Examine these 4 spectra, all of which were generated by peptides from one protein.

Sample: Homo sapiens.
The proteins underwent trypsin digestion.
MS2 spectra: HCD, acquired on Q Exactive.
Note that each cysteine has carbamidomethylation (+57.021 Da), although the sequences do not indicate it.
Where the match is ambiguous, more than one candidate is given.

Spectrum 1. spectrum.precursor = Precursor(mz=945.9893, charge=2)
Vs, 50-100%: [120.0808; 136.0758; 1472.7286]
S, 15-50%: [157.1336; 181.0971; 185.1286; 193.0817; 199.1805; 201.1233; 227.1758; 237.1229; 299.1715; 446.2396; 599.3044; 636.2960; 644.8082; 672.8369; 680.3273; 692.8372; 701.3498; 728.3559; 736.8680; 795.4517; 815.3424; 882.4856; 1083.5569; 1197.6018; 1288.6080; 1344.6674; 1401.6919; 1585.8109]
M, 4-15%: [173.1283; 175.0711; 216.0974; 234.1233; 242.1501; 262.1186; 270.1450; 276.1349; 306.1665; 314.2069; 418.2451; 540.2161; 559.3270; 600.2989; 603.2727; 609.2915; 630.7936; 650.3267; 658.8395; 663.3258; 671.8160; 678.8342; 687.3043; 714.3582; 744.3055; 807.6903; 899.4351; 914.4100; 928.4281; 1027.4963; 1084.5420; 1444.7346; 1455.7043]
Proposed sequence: LANFLVHSSNNFGAILSS 0.99
Marked peaks:
  1472.7286 b14
  120.0808 immonium F
  701.3498 b13++
  201.1233 internal LS
  692.8372 b13-NH3++
  1197.6018 b11
  736.8680 b14++
  728.3559 b14-NH3++
  1585.8109 b15
  157.1336 a2
  193.0817 y2
  199.1805 internal IL-CO
  599.3044 b11++
  299.1715 b3
  185.1286 b2
  1401.6919 b13
  795.4517 b7
  1344.6674 b12
  227.1758 internal IL
  672.8369 b12++
  1083.5569 b10
  446.2396 b4
  882.4856 b8
  242.1501 internal GAI
  173.1283 internal LS-CO
  1455.7043 b14-NH3
  1444.7346 a14
  262.1186 internal NF
  234.1233 internal NF-CO
  418.2451 a4
  306.1665 y3
  276.1349 internal FGA
  559.3270 b5
  175.0711 y2-H2O
  314.2069 internal ILS

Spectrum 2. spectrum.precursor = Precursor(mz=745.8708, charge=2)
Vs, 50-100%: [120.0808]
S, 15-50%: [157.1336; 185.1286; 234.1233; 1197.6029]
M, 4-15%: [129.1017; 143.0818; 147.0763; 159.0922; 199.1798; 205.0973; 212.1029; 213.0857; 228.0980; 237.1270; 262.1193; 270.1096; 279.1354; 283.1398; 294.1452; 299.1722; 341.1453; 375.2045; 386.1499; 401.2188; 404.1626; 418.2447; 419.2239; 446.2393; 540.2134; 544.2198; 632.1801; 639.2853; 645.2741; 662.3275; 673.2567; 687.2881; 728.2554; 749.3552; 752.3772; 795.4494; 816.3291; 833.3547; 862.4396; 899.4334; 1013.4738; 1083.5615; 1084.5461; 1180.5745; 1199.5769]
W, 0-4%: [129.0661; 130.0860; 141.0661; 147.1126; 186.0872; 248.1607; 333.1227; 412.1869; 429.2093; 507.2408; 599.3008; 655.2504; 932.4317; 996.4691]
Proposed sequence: LANFLVHSSNNFGA 0.99
Marked peaks:
  120.0808 immonium F
  157.1336 a2
  185.1286 b2
  1197.6029 b11
  234.1233 internal NF-CO
  299.1722 b3
  205.0973 internal FG
  147.0763 y2
  262.1193 internal NF
  294.1452 y3
  1083.5615 b10
  418.2447 a4
  446.2393 b4
  833.3547 y8
  375.2045 internal NFL
  795.4494 b7
  1180.5745 b11-NH3
  816.3291 y8-NH3
  932.4317 y9
  429.2093 b4-NH3
  186.0872 internal AN
  599.3008 b11++
  129.0661 y2-H2O

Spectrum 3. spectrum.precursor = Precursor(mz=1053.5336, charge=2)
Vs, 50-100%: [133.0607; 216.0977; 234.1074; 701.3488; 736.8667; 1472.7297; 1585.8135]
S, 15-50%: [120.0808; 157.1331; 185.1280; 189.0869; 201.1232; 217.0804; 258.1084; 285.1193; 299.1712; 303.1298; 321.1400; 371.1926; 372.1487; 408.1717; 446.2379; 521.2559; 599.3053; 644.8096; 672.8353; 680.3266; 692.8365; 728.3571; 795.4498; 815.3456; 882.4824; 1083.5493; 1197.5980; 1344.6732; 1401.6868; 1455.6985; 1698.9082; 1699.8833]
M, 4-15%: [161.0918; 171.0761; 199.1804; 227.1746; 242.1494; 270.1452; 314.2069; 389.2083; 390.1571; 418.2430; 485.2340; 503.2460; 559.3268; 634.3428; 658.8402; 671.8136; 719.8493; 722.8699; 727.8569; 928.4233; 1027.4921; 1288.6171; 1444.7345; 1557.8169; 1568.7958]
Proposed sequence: LANFLVHSSNNFGAILSSTN 0.99
Marked peaks:
  234.1074 y2
  1472.7297 b14
  133.0607 y1
  736.8667 b14++
  1585.8135 b15
  216.0977 y2-H2O
  701.3488 b13++
  521.2559 y5
  120.0808 immonium F
  795.4498 b7
  321.1400 y3
  408.1717 y4
  1344.6732 b12
  728.3571 b14-NH3++
  1197.5980 b11
  1401.6868 b13
  692.8365 b13-NH3++
  201.1232 internal LS
  303.1298 y3-H2O
  1698.9082 b16
  882.4824 b8
  299.1712 b3
  189.0869 internal ST
  672.8353 b12++
  599.3053 b11++
  185.1280 b2
  1083.5493 b10
  217.0804 y2-NH3
  446.2379 b4
  157.1331 a2
  1455.6985 b14-NH3
  227.1746 internal IL
  199.1804 internal IL-CO
  171.0761 internal ST-H2O
  242.1494 internal GAI
  390.1571 y4-H2O
  1444.7345 a14
  418.2430 a4
  727.8569 b14-H2O++
  314.2069 internal ILS
  634.3428 y6
  559.3268 b5
  503.2460 y5-H2O
  1568.7958 b15-NH3
  161.0918 internal ST-CO
  1557.8169 a15

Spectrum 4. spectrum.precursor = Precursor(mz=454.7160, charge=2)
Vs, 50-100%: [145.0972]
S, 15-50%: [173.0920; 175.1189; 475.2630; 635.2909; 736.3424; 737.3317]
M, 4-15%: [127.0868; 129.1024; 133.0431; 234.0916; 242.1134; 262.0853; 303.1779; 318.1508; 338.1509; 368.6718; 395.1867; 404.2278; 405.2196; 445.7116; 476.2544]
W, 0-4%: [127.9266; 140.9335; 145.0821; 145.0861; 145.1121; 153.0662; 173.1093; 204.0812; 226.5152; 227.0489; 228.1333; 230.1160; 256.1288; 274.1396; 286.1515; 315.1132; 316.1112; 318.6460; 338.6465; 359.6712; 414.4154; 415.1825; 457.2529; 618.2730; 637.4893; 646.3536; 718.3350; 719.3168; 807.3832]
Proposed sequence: TATCATQR 0.99
Marked peaks:
  145.0972 a2
  173.0920 b2
  736.3424 y6
  475.2630 y4
  635.2909 y5
  175.1189 y1
  404.2278 y3
  262.0853 internal TC
  395.1867 y7-H2O++
  318.1508 y5++
  445.7116 precursor-H2O++
  368.6718 y6++
  133.0431 immonium C(cam)
  303.1779 y2
  234.0916 internal TC-CO
  718.3350 y6-H2O
  807.3832 y7
  719.3168 y6-NH3
  286.1515 y2-NH3
  274.1396 b3
  359.6712 y6-H2O++
  457.2529 y4-H2O
  256.1288 b3-H2O
  230.1160 internal TQ
  618.2730 y5-NH3

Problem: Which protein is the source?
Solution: Islet amyloid polypeptide (IAPP, P10997).

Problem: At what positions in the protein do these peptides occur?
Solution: TATCATQR (37-44), LANFLVHSSNNFGA (45-58), LANFLVHSSNNFGAILSS (45-62), LANFLVHSSNNFGAILSSTN (45-64).

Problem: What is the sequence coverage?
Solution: Coverage = 28/89 residues = 31%.